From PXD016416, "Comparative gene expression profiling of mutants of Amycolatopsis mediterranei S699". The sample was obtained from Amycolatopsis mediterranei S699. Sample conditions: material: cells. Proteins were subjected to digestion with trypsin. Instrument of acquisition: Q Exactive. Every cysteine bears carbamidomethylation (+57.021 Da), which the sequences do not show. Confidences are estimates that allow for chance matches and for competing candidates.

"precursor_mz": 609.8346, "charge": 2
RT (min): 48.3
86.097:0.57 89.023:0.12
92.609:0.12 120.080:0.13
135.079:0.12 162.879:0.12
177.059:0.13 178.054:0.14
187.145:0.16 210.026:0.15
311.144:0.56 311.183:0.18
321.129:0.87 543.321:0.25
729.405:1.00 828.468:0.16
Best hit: VGSFVWASPLR (0.90)
PTMs: none | Theoretical neutral mass: 1217.6557 Da | Precursor error: -0.9 ppm | Explained intensity: 44% | Cleavages seen: 3 of 10 | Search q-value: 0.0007
Fragment assignments: 543.321: y5 | 729.405: y6 | 828.468: y7 | 86.097: immonium L/I | 120.080: immonium F